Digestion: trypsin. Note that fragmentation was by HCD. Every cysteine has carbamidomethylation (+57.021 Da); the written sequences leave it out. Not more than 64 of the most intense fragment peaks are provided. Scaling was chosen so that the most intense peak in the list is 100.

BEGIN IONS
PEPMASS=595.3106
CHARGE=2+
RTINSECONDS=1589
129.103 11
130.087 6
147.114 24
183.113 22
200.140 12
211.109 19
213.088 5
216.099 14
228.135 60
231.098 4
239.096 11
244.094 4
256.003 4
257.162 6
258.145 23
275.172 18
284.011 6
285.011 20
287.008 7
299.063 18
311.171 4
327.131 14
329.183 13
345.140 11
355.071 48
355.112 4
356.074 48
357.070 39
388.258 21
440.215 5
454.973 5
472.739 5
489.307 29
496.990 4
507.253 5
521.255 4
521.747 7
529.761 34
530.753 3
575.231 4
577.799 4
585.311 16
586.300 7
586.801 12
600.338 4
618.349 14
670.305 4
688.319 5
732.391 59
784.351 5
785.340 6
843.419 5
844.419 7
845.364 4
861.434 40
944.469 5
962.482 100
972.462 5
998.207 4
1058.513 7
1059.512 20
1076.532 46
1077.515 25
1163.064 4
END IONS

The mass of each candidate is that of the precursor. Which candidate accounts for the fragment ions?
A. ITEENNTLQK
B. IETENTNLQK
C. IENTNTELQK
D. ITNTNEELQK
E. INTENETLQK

Option: E; peptide: INTENETLQK. How many b and y ions does each candidate match? 5 for A, 5 for B, 6 for C, 6 for D and 11 for E.

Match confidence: 0.99
Labelled peaks: y1+ = 147.114; y2+ = 275.172; y3+ = 388.258; y4+ = 489.307; y5+ = 618.349; y6+ = 732.391; y7+ = 861.434; y8+ = 962.482; y9+ = 1076.532; b2+ = 228.135; b3+ = 329.183; y1-H2O+ = 129.103; y1-NH3+ = 130.087; y2-H2O+ = 257.162; y2-NH3+ = 258.145; y5-H2O+ = 600.338; y7-H2O+ = 843.419; y8-H2O+ = 944.469; y8-H2O++ = 472.739; y9-H2O+ = 1058.513; y9-H2O++ = 529.761; b2-NH3+ = 211.109; b3-H2O+ = 311.171; b4-H2O+ = 440.215; b7-H2O+ = 784.351; b7-NH3+ = 785.340; a2+ = 200.140; precursor-H2O++ = 586.300; precursor-NH3++ = 586.801; int TE-H2O = 213.088; int NT = 216.099; int TE = 231.098; int EN = 244.094; int NTE-H2O = 327.131; int NTE = 345.140